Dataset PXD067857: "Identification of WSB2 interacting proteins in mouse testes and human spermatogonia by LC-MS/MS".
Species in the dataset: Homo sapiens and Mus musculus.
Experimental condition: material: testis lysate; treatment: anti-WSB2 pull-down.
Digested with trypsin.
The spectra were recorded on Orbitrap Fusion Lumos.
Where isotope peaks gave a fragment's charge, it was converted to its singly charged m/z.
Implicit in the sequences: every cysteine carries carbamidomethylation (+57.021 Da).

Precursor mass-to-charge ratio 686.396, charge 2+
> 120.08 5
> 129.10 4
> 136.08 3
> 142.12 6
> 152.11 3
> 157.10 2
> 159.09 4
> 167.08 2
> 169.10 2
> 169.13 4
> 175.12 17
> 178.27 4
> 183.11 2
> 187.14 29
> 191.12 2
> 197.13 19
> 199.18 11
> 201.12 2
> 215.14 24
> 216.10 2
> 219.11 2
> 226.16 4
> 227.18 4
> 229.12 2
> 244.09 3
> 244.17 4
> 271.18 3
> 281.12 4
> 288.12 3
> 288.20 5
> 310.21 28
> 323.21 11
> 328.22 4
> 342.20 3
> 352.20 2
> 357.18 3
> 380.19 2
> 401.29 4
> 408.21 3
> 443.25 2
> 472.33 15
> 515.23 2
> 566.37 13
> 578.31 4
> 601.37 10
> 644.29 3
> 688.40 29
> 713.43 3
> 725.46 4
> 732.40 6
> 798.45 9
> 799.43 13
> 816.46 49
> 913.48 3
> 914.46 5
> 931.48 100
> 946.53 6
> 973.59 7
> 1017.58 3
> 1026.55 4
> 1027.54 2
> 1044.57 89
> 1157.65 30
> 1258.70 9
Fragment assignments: 175.12 [y1 +R] | 288.20 [y2 +I] | 401.29 [y3 +L] | 472.33 [y4 +A] | 601.37 [y5 +E] | 688.40 [y6 +S] | 816.46 [y7 +Q] | 931.48 [y8 +D] | 1044.57 [y9 +L] | 1157.65 [y10 +I] | 1258.70 [y11 +T] | 215.14 [b2 +LT] | 328.22 [b3 +I] | 271.18 [y2-NH3] | 798.45 [y7-H2O] | 799.43 [y7-NH3] | 913.48 [y8-H2O] | 914.46 [y8-NH3] | 1026.55 [y9-H2O] | 1027.54 [y9-NH3] | 197.13 [b2-H2O] | 310.21 [b3-H2O] | 187.14 [a2] | 199.18 [internal IL-CO] | 201.12 [internal LD-CO] | 216.10 [internal QS] | 227.18 [internal IL] | 229.12 [internal LD] | 244.09 [internal DQ] | 288.12 [internal SEA] | 342.20 [internal ILD] | 357.18 [internal LDQ] | 443.25 [internal TILD]
Proposed peptides:
1) LTILDQSEALIR	99%
Modified residues: none | Explained intensity: 81% | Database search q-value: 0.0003 | Organism: Mus musculus | Order not fixed by the main ion series: none